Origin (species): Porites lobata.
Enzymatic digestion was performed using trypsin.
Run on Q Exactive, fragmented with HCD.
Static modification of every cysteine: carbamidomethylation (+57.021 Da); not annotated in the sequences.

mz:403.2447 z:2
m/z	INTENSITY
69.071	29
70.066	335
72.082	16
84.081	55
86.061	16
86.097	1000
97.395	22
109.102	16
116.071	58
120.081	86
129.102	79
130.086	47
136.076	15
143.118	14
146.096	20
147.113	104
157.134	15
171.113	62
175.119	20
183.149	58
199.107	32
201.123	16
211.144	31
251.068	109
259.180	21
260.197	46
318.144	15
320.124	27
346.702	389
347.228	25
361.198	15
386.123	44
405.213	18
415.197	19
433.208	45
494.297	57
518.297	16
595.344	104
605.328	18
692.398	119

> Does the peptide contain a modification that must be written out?
Modifications to report: none.

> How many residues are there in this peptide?
Residues: 7.

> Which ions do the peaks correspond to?
147.113 (y1+ +K); 260.197 (y2+ +L); 347.228 (y3+ +S); 494.297 (y4+ +F); 595.344 (y5+ +T); 692.398 (y6+ +P); 346.702 (y6++); 211.144 (b2+ +LP); 129.102 (y1-H2O+); 130.086 (y1-NH3+); 183.149 (a2+); 171.113 (int. PT-CO); 199.107 (int. PT); 201.123 (int. SL); 433.208 (int. PTFS); 70.066 (immonium P); 84.081 (immonium K-NH3); 86.097 (immonium L/I); 120.081 (immonium F)

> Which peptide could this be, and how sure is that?
LPTFSLK, probable

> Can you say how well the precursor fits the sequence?
Compared with the calculated m/z (403.2445), the error amounts to +0.4 ppm.

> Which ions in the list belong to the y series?
y1, y2, y3, y4, y5 and y6.